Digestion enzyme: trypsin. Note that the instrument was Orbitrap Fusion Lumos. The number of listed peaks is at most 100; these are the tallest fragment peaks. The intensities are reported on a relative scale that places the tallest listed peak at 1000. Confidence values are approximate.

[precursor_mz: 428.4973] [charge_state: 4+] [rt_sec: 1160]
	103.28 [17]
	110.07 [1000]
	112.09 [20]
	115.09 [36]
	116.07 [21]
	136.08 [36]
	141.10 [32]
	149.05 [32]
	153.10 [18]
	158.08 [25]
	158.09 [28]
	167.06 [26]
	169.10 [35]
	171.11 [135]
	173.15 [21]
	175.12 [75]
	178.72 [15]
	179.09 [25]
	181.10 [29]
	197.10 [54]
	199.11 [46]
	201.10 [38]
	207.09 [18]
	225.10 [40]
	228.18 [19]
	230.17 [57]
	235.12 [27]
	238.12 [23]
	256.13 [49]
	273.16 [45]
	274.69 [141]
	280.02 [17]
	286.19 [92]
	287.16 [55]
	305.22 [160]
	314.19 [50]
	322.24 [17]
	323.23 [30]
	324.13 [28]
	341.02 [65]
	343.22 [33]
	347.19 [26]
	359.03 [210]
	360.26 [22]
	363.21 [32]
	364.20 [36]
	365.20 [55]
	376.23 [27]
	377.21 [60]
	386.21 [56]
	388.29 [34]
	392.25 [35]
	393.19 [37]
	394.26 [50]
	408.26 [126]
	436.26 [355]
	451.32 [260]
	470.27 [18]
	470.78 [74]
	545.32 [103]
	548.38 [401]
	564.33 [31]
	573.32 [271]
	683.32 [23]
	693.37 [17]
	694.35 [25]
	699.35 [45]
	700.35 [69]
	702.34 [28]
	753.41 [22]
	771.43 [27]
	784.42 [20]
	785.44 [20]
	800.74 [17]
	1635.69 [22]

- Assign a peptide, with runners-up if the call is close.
  [+304.2071]-MHPTPASHPK[+304.2071] [almost certain, 99%]

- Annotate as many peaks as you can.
  - y1 +K[+304.2071], 451.32
- y2 +P, 548.38
- y2²⁺, 274.69
- y3²⁺ +H, 343.22
- y6²⁺ +PAS, 470.78
- y6³⁺, 314.19
- b1 +[+304.2071]-M, 436.26
- b2 +H, 573.32
- b2²⁺, 287.16
- b4²⁺ +PT, 386.21
- b4-H2O, 753.41
- b4-H2O²⁺, 377.21
- a1, 408.26
- a2, 545.32
- internal PA-CO, 141.10
- internal PA, 169.10
- internal PT-CO, 171.11
- internal PT-H2O, 181.10
- internal SH-CO, 197.10
- internal PT, 199.11
- internal SH-H2O, 207.09
- internal SH, 225.10
- internal HP, 235.12
- internal PAS-H2O, 238.12
- internal PAS, 256.13
- internal PASH, 393.19
- imm H, 110.07
- intact tag, 305.22

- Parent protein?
  Synergin gamma (Synrg, Q5SV85), residues 183 to 192.

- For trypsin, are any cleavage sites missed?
  No site was missed.